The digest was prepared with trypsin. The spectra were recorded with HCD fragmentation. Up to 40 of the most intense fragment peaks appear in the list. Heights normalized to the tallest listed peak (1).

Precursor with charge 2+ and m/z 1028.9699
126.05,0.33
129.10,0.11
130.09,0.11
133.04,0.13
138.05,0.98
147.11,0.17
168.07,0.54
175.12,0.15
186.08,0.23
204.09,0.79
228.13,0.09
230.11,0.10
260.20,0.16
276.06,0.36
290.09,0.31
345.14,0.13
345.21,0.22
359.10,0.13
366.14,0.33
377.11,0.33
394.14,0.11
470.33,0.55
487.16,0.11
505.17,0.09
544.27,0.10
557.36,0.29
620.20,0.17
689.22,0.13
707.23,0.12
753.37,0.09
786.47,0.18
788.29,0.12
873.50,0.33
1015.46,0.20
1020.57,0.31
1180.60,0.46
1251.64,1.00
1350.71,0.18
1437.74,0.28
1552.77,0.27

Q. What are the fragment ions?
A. 147.11 y1; 260.20 y2; 470.33 y4; 557.36 y5; 786.47 y7; 873.50 y8; 1020.57 y9; 1180.60 y10; 1251.64 y11; 1350.71 y12; 1437.74 y13; 1552.77 y14; 276.06 b2; 377.11 b3; 505.17 b4; 620.20 b5; 707.23 b6; 129.10 y1-H2O; 130.09 y1-NH3; 359.10 b3-H2O; 487.16 b4-H2O; 689.22 b6-H2O; 788.29 b7-H2O; 133.04 a1; 230.11 internal-TQ; 345.14 internal-DTQ

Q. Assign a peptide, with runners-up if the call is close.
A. C[Carbamidomethyl]DTQDSVAC[Carbamidomethyl]FSTQSPLLK [0.99]

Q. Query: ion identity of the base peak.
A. The m/z 1251.64 peak is y11, meaning the last 11 residues (ACFSTQSPLLK), charge 1+.

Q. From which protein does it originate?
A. Vitamin D-binding protein (Gc, P21614), residues 376 to 393.

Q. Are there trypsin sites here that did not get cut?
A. Missed sites: 0.